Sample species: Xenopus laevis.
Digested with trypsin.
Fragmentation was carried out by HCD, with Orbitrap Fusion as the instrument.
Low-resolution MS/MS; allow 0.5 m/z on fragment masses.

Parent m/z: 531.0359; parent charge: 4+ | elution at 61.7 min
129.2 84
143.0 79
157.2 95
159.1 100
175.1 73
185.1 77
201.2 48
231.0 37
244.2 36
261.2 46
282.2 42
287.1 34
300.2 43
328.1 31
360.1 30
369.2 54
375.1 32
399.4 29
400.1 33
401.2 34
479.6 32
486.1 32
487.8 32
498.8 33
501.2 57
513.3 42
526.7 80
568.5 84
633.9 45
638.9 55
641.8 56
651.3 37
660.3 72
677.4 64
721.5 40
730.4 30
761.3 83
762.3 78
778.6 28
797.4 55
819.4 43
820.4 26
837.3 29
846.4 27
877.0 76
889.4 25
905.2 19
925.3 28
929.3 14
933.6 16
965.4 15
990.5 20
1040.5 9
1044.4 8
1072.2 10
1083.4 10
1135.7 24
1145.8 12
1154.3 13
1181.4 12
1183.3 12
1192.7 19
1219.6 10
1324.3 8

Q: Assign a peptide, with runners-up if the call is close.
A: IAAIDNGLAFPLKHPDSWR 99%

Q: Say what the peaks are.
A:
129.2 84 n/a
143.0 79 n/a
157.2 95 a2
159.1 100 W immonium
175.1 73 y1
185.1 77 b2
201.2 48 n/a
231.0 37 n/a
244.2 36 n/a
261.2 46 n/a
282.2 42 y4^2
287.1 34 n/a
300.2 43 n/a
328.1 31 n/a
360.1 30 n/a
369.2 54 b4
375.1 32 n/a
399.4 29 y6^2
400.1 33 n/a
401.2 34 n/a
479.6 32 n/a
486.1 32 n/a
487.8 32 n/a
498.8 33 n/a
501.2 57 n/a
513.3 42 n/a
526.7 80 p-H2O^4
568.5 84 y9^2
633.9 45 n/a
638.9 55 n/a
641.8 56 y10^2
651.3 37 n/a
660.3 72 y5
677.4 64 y11^2
721.5 40 n/a
730.4 30 n/a
761.3 83 n/a
762.3 78 n/a
778.6 28 n/a
797.4 55 y6
819.4 43 y14^2
820.4 26 n/a
837.3 29 b16^2
846.4 27 n/a
877.0 76 y15^2
889.4 25 n/a
905.2 19 n/a
925.3 28 y7
929.3 14 n/a
933.6 16 y16^2
965.4 15 n/a
990.5 20 n/a
1040.5 9 n/a
1044.4 8 n/a
1072.2 10 n/a
1083.4 10 n/a
1135.7 24 y9
1145.8 12 n/a
1154.3 13 n/a
1181.4 12 n/a
1183.3 12 n/a
1192.7 19 n/a
1219.6 10 n/a
1324.3 8 n/a